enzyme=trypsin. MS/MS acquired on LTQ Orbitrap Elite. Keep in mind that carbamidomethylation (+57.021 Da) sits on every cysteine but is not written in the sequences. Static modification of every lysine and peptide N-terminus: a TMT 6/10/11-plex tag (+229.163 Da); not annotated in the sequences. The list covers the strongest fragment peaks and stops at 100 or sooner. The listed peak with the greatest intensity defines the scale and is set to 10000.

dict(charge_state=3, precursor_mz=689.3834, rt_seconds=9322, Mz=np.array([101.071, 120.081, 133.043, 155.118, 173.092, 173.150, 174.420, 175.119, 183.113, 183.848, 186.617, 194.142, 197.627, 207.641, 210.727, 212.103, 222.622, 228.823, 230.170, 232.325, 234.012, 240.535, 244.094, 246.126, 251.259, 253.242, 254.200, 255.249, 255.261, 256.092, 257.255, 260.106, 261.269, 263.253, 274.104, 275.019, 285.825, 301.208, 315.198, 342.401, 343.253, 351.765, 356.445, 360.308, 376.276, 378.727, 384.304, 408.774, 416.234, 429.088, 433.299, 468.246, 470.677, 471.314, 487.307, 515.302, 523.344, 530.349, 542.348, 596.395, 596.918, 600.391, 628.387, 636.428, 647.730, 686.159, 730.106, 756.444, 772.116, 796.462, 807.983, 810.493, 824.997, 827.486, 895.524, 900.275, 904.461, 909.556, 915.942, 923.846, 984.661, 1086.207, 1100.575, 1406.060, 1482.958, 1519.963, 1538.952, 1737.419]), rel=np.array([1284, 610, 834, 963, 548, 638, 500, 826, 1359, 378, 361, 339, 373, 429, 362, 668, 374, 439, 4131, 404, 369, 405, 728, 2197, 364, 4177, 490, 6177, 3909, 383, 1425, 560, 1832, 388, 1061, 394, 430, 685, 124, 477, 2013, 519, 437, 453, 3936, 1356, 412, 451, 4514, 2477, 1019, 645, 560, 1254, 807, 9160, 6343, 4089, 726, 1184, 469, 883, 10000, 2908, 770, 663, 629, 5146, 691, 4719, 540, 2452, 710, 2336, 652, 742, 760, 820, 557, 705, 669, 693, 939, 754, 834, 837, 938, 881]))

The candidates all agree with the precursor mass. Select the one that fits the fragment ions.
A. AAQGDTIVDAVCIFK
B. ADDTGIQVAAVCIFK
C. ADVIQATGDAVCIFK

Chosen: C (ADVIQATGDAVCIFK).

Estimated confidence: firm
Labelled peaks: y1 at 376.276, y2 at 523.344, y3 at 636.428, y4 at 796.462, y5 at 895.524, b1 at 301.208, b2 at 416.234, b3 at 515.302, b4 at 628.387, b5 at 756.444, b6 at 827.486, b9 at 1100.575, a3 at 487.307, a4 at 600.391, int AT at 173.092, int GDA at 244.094, int TGD-H2O at 256.092, int VC at 260.106, int TGD at 274.104, Imm-Q at 101.071, Imm-F at 120.081, Imm-C(cam) at 133.043, whole tag at 230.170